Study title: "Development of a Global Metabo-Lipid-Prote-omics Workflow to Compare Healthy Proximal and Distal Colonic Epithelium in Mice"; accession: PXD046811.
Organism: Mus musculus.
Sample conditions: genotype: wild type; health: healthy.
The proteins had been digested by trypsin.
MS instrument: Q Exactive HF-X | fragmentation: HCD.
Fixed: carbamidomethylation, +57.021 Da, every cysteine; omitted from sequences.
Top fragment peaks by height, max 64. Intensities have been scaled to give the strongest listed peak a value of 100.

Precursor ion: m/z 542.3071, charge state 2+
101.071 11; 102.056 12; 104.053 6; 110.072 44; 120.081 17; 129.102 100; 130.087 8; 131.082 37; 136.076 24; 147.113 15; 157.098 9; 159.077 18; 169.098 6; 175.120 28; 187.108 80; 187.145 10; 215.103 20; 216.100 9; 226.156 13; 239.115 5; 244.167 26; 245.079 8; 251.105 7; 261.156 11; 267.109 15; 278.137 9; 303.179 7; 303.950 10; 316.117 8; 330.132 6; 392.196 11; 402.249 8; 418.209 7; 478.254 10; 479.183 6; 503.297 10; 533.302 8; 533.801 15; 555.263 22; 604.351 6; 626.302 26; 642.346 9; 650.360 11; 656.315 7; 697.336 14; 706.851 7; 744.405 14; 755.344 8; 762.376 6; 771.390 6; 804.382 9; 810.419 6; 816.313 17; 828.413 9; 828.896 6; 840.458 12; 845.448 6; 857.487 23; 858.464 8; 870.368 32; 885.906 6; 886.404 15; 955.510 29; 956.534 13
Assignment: KPDVDITAPK
ID confidence: 0.99
Other possibilities: nothing close
Chemical formula: C48H82N12O16 | Calculated mass: 1082.5972 Da | Precursor error: +2.3 ppm | Cleavages seen: 5 of 9 | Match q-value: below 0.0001 | Source protein: AHNAK nucleoprotein (Ahnak, E9Q616) | Protein's organism: Mus musculus | Order not shown by the fragments: D3-D5, I6-A8
Annotation: 147.113 (y1), 244.167 (y2), 858.464 (y8), 955.510 (y9), 478.254 (y9 2+), 226.156 (b2), 278.137 (b5 2+), 840.458 (b8), 129.102 (y1-H2O), 130.087 (y1-NH3), 650.360 (b6-H2O), 533.302 (parent-H2O 2+), 533.801 (parent-NH3 2+)
Apparently also in the isolation window: DVDEAYMNK (2+), giving 215.103 (b2), 261.156 (y2), 330.132 (b3), 392.196 (y3), 555.263 (y4), 626.302 (y5), 755.344 (y6), 870.368 (y7)